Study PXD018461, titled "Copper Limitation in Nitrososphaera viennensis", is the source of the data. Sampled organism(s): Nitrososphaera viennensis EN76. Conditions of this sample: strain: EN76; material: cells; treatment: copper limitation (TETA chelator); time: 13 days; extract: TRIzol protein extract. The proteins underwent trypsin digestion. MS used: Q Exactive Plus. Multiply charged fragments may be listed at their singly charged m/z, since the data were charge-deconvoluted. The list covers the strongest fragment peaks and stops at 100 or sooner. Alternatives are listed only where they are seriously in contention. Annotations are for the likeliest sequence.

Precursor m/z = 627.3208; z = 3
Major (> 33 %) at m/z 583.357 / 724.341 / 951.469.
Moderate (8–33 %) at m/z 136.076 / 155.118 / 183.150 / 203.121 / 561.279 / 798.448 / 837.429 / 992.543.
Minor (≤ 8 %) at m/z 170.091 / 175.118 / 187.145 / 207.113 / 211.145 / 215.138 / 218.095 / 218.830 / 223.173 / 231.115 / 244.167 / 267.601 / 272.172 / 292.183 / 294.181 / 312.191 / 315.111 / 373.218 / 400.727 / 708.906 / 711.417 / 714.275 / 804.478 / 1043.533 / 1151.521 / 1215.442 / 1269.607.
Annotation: 583.357 [y5], 724.341 [b5], 951.469 [b7], 561.279 [b4], 837.429 [b6], 798.448 [y7], 183.150 [internal PI-CO], 136.076 [Imm-Y], 373.218 [y3], 711.417 [y6], 1043.533 [y9], 312.191 [internal PIT], 292.183 [y5++], 272.172 [y2], 187.145 [internal IT-CO], 175.118 [y1], 294.181 [internal PIT-H2O], 211.145 [internal PI], 215.138 [internal IT]
Proposed peptide: (carb)-RFVDYINMSQPITPR
ID confidence: 80%